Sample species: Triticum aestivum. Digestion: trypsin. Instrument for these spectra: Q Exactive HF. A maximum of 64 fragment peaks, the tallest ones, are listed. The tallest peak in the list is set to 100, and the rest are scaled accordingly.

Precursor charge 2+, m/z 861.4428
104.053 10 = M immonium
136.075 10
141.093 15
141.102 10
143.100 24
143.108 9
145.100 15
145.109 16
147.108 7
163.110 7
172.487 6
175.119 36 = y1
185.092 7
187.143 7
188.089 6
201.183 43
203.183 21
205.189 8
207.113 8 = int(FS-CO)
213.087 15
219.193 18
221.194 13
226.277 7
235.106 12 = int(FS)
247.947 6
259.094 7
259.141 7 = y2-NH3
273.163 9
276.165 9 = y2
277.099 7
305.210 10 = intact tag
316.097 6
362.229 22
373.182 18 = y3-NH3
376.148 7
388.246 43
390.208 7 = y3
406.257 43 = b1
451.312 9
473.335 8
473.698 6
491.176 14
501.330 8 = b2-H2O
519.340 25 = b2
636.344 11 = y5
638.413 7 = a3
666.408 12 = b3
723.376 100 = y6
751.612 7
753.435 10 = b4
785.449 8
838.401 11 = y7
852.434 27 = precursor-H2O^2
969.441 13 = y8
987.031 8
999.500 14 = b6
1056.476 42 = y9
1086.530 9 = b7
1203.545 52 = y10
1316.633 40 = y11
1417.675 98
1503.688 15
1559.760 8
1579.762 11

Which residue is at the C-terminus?
Arginine, R.

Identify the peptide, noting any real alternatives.
[iTRAQ8plex]-TIFSMDSFVNTR (99%)

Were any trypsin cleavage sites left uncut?
Missed cleavages: none.

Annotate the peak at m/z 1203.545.
At m/z 1203.545 the ion is y10, which denotes the last 10 residues (FSMDSFVNTR), charge 1+.

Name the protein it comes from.
GST N-terminal domain-containing protein (LOC123149683, A0A3B6RG17), residues 236 to 247 (shared; other genes: 3).